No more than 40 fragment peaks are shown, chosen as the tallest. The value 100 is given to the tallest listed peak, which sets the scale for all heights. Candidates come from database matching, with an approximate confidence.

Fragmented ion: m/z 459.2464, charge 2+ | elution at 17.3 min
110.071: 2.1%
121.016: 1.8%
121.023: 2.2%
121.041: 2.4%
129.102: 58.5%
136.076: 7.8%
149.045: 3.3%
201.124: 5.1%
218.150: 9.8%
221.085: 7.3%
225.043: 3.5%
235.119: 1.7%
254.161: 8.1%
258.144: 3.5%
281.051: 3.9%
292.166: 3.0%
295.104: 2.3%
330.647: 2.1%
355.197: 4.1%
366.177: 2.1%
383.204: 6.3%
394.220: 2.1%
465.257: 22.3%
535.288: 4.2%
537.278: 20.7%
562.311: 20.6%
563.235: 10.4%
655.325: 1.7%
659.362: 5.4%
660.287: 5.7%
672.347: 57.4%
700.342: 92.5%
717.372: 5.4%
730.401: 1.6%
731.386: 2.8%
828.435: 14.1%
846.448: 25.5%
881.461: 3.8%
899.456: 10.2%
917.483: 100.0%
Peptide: PREPGYKA
ID confidence: almost certain
Other candidates: none
PTMs: none; Mass error: +1.7 ppm; Matched intensity: 60%; Backbone bonds with an ion: 5 of 7; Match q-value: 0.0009; Organism: Homo sapiens; Neutral mass: 916.478 Da
Fragment matches:
| m/z | ion |
|---|---|
| 136.076 | Imm-Y |
| 201.124 | y2-NH3 |
| 218.150 | y2 |
| 254.161 | b2 |
| 366.177 | b3-NH3 |
| 383.204 | b3 |
| 535.288 | y5 |
| 537.278 | b5 |
| 672.347 | a6 |
| 700.342 | b6 |
| 828.435 | b7 |
| 917.483 | precursor |

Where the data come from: Material from Homo sapiens was analysed. The sample: material: primary tumor tissue (colon); clinical group: colorectal adenocarcinoma; extract: HLA class I peptides (W6/32 immunoprecipitation). Protease treatment was omitted before the peptides were measured. The measurements were made on Orbitrap Ascend.